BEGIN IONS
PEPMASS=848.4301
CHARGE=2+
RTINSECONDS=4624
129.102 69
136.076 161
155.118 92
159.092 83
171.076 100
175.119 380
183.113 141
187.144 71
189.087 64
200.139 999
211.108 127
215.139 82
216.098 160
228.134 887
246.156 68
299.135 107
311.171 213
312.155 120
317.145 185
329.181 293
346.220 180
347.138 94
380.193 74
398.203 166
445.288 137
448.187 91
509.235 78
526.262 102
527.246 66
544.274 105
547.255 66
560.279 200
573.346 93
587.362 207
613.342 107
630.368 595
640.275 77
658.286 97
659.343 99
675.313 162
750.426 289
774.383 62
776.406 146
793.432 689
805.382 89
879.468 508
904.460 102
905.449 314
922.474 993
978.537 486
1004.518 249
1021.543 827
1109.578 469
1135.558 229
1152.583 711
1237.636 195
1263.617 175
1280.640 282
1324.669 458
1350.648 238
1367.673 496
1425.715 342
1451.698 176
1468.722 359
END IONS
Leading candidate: NLTSQMVEYGQVK(+43.01)R
How sure: 90%
Mods: carbamylation on K13 | Elemental formula: C71H118N22O24S | Error: +2.7 ppm | Share of listed intensity explained: 75% | Precursor neutral mass: 1694.846 Da
Peaks accounted for: Imm-Y (136.08) | TS-H2O internal (171.08) | y1 (175.12) | LT-CO internal (187.14) | TS internal (189.09) | a2 (200.14) | b2-NH3 (211.11) | LT internal (215.14) | SQ internal (216.10) | b2 (228.13) | TSQ-H2O internal (299.14) | b3-H2O (311.17) | b3-NH3 (312.16) | TSQ internal (317.15) | b3 (329.18) | y2 (346.22) | SQM internal (347.14) | b4-H2O (398.20) | y3 (445.29) | TSQM internal (448.19) | b5-H2O (526.26) | b5-NH3 (527.25) | b5 (544.27) | y4 (573.35) | y5-NH3 (613.34) | y5 (630.37) | b6-NH3 (658.29) | b6 (675.31) | b7 (774.38) | y6-NH3 (776.41) | y6 (793.43) | y7-H2O (904.46) | y7-NH3 (905.45) | y7 (922.47) | y8-NH3 (1004.52) | y8 (1021.54) | y9-NH3 (1135.56) | y9 (1152.58) | y10-NH3 (1263.62) | y10 (1280.64) | b12 (1350.65) | y11 (1367.67) | y12-NH3 (1451.70) | y12 (1468.72)

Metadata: The protein sample was treated with trypsin for digestion. Note that the data were acquired on Q Exactive HF with HCD fragmentation.